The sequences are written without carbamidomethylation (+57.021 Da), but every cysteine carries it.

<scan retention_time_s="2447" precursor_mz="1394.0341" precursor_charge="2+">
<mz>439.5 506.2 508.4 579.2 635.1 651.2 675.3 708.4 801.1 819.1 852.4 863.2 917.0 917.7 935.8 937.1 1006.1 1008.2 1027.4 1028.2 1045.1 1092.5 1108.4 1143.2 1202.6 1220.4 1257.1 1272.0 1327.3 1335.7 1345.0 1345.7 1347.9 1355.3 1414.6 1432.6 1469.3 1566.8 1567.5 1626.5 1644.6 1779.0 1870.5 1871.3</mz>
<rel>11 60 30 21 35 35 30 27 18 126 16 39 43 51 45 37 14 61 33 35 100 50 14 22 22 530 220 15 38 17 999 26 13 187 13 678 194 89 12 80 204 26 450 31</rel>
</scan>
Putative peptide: SCEEES[Phospho]DPEPDPDPDTQAEAYVAR, 0.95
Modifications: phosphorylation on S6
Calculated monoisotopic mass: 2786.0538 Da
Precursor mass error: -0.1 ppm
Bonds covered: 10 of 23
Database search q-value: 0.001
Protein match: F-box/WD repeat-containing protein 9 (Fbxw9, F8VPX2)
Protein positions: 13-36
Species: Mus musculus
Observed mass: 2786.054 Da
Identified fragments: 506.2 b4, 508.4 y4, 579.2 y5, 635.1 b5, 708.4 y6, 819.1 b7-98, 917.0 b7, 935.8 y17^2, 1008.2 y9, 1045.1 b9-98, 1092.5 y20-98^2, 1143.2 b9, 1202.6 y11-18, 1220.4 y11, 1257.1 b11-98, 1327.3 a11, 1345.0 prec-98^2, 1355.3 b11, 1414.6 y13-18, 1432.6 y13, 1469.3 b13-98, 1626.5 y15-18, 1644.6 y15, 1870.5 y17, 1871.3 y17 M+1

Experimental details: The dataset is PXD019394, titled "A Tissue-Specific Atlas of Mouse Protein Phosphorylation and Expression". The sample comes from Mus musculus. Sample conditions: run type: fraction series; material: testis; extract: phosphopeptides, SCX-IMAC enrichment; fraction: 4. Cleavage enzyme: trypsin. These are CID spectra acquired on LTQ Orbitrap. The fragment scans are low resolution (about ±0.5 m/z).